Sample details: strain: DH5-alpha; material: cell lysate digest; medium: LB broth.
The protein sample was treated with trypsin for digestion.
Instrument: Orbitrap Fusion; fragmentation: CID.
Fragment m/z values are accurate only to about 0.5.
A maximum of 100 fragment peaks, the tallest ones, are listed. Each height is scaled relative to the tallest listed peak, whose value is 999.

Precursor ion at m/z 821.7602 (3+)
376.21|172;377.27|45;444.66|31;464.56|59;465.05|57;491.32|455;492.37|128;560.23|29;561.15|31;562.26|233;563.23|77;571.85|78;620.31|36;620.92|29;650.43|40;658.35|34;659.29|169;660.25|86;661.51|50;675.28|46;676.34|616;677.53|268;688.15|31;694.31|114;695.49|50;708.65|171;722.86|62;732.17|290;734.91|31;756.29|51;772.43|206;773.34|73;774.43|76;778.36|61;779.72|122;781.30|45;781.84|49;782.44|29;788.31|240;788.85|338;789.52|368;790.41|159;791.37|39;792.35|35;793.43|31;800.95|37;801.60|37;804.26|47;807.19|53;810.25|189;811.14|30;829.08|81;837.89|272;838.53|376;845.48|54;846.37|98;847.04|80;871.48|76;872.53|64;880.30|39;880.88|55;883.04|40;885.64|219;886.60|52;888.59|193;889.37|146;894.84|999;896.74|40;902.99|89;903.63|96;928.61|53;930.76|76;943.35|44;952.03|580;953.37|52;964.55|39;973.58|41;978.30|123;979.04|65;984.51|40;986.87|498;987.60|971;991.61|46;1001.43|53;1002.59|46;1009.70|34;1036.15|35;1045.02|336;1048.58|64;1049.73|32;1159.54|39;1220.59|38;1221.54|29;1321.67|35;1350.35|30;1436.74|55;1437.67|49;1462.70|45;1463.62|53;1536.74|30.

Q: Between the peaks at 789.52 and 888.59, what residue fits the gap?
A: Between the peaks lies a gap of 99.07, matching valine (V), for which the residue mass is 99.07.

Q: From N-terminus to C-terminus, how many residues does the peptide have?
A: Residue count: 20.

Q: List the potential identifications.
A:
1) AEYTPHVDTGDYIIVLNADK(tmt) - very strong, 99%

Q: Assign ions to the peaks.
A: 376.21: y_1; 377.27: y_1 iso1; 491.32: y_2; 492.37: y_2 iso1; 562.26: b_5 or y_3; 658.35: y_4-18; 659.29: y_4-17; 660.25: y_4-17 iso1; 675.28: b_12^2; 676.34: y_4; 677.53: y_4 iso1; 732.17: b_13^2; 772.43: y_5-17; 773.34: y_5-17 iso1; 788.85: b_14^2; 789.52: y_5; 790.41: y_5 iso1; 829.08: b_15-18^2; 837.89: b_15^2; 871.48: y_6-17; 883.04: y_14^2; 885.64: b_16-18^2; 888.59: y_6; 894.84: b_16^2; 978.30: b_18-18^2 or b_18-17^2; 986.87: b_18^2; 1462.70: b_13

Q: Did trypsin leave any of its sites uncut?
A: None.